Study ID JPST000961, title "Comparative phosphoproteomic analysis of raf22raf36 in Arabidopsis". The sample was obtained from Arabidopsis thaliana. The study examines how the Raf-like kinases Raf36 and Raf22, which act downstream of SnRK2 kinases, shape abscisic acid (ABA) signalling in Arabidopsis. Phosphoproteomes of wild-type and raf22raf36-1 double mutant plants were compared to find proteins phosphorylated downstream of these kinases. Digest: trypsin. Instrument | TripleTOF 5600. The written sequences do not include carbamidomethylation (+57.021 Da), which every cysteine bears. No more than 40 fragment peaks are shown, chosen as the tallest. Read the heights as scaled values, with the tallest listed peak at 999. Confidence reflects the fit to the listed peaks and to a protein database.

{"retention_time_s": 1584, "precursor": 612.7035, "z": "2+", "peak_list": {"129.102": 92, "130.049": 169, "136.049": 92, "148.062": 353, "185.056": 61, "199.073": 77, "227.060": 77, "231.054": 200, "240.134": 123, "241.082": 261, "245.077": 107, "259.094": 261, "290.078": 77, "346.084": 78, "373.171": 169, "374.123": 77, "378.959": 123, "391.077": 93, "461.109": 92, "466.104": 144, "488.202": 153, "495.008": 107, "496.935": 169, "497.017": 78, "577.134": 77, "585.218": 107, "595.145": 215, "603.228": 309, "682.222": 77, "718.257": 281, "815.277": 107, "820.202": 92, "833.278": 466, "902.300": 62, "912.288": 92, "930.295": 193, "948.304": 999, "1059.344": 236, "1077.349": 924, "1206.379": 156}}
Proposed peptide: KEDDDDDDEE
Est. probability: 0.99
Close rivals: none close
Mods: none
Mass error: -2.1 ppm
Bonds covered: 7 of 9
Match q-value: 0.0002
Protein match: Water stress and hypersensitive response domain-containing protein (AXX17_At2g41600, A0A178VUS5)
Position in protein: 316-325
Observed mass: 1223.392 Da
Annotation:
y1-H2O	130.049
y1	148.062
b2-H2O	240.134
internal-ED	245.077
y2-H2O	259.094
b3	373.171
y3-H2O	374.123
b4	488.202
b5-H2O	585.218
b5	603.228
b6	718.257
b7-H2O	815.277
b7	833.278
b8-H2O	930.295
b8	948.304
b9-H2O	1059.344
b9	1077.349